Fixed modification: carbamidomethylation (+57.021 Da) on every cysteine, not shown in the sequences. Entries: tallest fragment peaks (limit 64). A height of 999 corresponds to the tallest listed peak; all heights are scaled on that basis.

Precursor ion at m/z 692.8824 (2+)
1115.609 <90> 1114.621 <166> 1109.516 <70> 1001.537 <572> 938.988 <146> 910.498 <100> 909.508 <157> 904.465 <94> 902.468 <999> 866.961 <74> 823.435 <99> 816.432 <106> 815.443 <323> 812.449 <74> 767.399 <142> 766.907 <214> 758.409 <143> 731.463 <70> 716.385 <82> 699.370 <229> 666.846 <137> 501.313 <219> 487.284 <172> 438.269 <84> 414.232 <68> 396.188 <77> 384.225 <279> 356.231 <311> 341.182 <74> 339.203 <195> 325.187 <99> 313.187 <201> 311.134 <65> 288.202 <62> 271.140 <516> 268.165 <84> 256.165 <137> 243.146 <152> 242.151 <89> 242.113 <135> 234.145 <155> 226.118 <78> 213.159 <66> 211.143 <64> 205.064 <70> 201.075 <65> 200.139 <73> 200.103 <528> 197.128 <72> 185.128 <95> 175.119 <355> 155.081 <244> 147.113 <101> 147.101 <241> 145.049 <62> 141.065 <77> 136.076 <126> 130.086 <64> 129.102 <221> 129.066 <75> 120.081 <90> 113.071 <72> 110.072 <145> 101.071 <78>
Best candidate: AGAALVSGAADNVIR [0.99]
Monoisotopic mass: 1383.7470 Da; Precursor error: +2.3 ppm; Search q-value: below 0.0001; Protein match: Nephrocystin 3-like N-terminal domain-containing protein (CHLRE_04g222000v5, A0A2K3DUD7); Location: 2178-2192; Measured neutral mass: 1383.750 Da; Order not fixed by the main ion series: A1-G2, A9-D11, N12-V13
Ions assigned:
| m/z | ion |
|---|---|
| 101.07 | a2 |
| 129.07 | b2 |
| 175.12 | y1 |
| 185.13 | int. AL |
| 200.10 | b3 |
| 213.16 | int. LV |
| 243.15 | a4 |
| 256.17 | int. AAL |
| 271.14 | b4 |
| 288.20 | y2 |
| 313.19 | int. GAAL |
| 356.23 | a5 |
| 384.23 | b5 |
| 501.31 | y4 |
| 758.41 | y7 |
| 815.44 | y8 |
| 902.47 | y9 |
| 1001.54 | y10 |
| 1114.62 | y11 |

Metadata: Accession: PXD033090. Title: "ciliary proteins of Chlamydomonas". Sample from Chlamydomonas reinhardtii. Sample conditions: strain: 21gr (CC-1690, mt+); genotype: wild type; material: cilia. Protein digestion was performed with trypsin. Setup: Q Exactive HF, HCD.